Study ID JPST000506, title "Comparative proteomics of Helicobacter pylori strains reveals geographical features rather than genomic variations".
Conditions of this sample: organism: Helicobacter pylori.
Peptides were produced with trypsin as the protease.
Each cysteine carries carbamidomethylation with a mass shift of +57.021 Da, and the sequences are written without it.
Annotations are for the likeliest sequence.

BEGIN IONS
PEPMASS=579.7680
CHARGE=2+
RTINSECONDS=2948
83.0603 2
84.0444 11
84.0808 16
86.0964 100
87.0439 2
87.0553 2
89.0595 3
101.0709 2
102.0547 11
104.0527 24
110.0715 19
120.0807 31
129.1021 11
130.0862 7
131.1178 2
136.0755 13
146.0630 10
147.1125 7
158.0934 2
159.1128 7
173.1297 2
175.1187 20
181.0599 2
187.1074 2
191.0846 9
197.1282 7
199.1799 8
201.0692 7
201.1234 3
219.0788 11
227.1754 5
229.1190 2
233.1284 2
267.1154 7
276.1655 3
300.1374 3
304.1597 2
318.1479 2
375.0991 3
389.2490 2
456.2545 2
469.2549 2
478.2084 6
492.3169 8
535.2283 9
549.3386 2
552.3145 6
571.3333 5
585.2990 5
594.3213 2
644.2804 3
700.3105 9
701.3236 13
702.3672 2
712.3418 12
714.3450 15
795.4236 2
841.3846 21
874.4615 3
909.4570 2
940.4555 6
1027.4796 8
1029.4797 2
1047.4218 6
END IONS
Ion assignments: 84.04 = imm E-18 | 86.10 = imm L/I | 102.05 = imm E | 104.05 = imm M | 136.08 = imm Y | 158.09 = y1-17 | 159.11 = internal-SV-28 | 175.12 = y1 | 187.11 = internal-SV | 191.08 = a2 | 201.07 = b2-18 | 201.12 = internal-VE-28 | 219.08 = b2 | 229.12 = internal-VE | 276.17 = y2 | 300.14 = b3-18 | 318.15 = b3 | 389.25 = y3 | 552.31 = y4 | 712.34 = y5 | 841.38 = y6 | 940.46 = y7 | 1027.48 = y8
Call: MSVECYLTR, probability 99%
Mods: only the fixed ones | Molecular formula: C48H79N13O16S2 | Calculated mass: 1157.5209 Da | Mass error: +0.5 ppm | Matched intensity: 54% | Bond coverage: 8 of 8 | Taxon: Helicobacter pylori | Precursor neutral mass: 1157.521 Da | Residues the ladder does not order: none